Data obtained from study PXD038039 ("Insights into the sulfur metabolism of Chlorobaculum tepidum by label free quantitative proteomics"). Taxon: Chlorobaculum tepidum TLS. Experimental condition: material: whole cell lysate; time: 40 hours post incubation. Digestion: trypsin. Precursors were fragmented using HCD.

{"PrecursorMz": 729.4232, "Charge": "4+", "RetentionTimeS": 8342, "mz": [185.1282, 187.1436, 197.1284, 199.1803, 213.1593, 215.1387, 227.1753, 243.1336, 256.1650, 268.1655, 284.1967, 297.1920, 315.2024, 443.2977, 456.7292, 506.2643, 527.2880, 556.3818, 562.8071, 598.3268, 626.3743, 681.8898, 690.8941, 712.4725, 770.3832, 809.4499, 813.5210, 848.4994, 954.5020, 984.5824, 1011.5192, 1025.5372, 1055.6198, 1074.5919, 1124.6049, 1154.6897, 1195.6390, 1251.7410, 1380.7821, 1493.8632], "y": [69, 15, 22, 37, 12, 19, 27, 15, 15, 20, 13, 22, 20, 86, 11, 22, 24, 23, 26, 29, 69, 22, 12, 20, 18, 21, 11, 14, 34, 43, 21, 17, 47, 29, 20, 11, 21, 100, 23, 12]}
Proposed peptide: AIVNENKGQVAAIIIEPVAGNTGVIPAKK, almost certain
Modified residues: none; Elemental formula: C130H224N36O39; Calculated monoisotopic mass: 2913.6651 Da; Error: -0.5 ppm; Intensity explained: 81%; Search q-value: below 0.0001; Taxon: Chlorobaculum tepidum; Stretches of unproven order: A1-I2, N4-Q9, V10-A11, G20-N21, G23-V24, P26-K29
Fragment annotation: 185.1282 (b2), 197.1284 (internal PV), 199.1803 (internal II-CO), 213.1593 (internal IV), 215.1387 (internal IE-CO), 227.1753 (internal II), 243.1336 (internal IE), 256.1650 (internal AAI), 268.1655 (internal PVA), 284.1967 (b3), 297.1920 (internal PAK), 443.2977 (y4), 556.3818 (y5), 562.8071 (b11++), 598.3268 (b12++), 626.3743 (y13++), 681.8898 (y14-H2O++), 690.8941 (y14++), 712.4725 (y7), 813.5210 (y8), 954.5020 (b9), 984.5824 (y10), 1055.6198 (y11), 1124.6049 (b11), 1154.6897 (y12), 1195.6390 (b12), 1251.7410 (y13), 1380.7821 (y14), 1493.8632 (y15)